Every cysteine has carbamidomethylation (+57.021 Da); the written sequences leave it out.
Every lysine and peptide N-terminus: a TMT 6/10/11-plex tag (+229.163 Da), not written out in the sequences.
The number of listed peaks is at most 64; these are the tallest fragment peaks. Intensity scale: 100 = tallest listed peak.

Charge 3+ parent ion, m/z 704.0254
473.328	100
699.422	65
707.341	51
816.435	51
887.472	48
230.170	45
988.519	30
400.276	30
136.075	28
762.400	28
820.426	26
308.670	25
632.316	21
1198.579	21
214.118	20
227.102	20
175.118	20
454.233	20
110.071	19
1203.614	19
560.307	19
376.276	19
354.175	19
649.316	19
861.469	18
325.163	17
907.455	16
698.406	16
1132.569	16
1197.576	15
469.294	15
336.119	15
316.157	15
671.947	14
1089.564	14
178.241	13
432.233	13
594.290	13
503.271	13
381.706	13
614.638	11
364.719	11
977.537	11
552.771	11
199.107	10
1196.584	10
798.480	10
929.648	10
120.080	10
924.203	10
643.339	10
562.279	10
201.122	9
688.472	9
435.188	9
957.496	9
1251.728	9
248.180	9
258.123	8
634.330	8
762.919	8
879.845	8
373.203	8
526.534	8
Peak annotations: y1 175.118, tag ion 230.170, b2 400.276, y3 432.233, y4 503.271, b3 560.307, y5 632.316, b4-CH4SO 643.339, b4 707.341, y7 816.435, b5 820.426, y8 887.472, b6 907.455, b7-CH4SO 957.496, y9 988.519, y10 1089.564, y11 1203.614
Best candidate: AVCM(ox)LSNTTAIAEAWAR
Confidence: near certain
Theoretical neutral mass: 2109.0550 Da
Bond coverage: 13 of 16
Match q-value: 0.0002
Observed mass: 2109.054 Da
Order taken from the database: A1-V2, I11-A12, W15-A16
Probable co-eluting peptide: GM(ox)NTLVGYDLVPEPK/3 at m/z 703.05, with y1 376.276, y2 473.328, b4 649.316, y4 699.422, b5 762.400, b6 861.469, b9 1196.584

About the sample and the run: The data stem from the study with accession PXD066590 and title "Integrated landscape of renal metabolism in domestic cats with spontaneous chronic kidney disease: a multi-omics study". The sample comes from Felis catus. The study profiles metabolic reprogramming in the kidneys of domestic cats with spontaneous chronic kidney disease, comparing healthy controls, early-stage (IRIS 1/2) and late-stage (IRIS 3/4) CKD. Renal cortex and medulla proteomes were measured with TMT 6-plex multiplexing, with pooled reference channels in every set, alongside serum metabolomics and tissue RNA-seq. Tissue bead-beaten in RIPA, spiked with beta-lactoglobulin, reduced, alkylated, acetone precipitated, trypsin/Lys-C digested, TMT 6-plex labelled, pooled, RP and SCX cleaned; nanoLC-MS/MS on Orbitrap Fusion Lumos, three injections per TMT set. Sample details: material: kidney medulla. Digestion protease: trypsin. What were the spectra measured on? Orbitrap Fusion Lumos.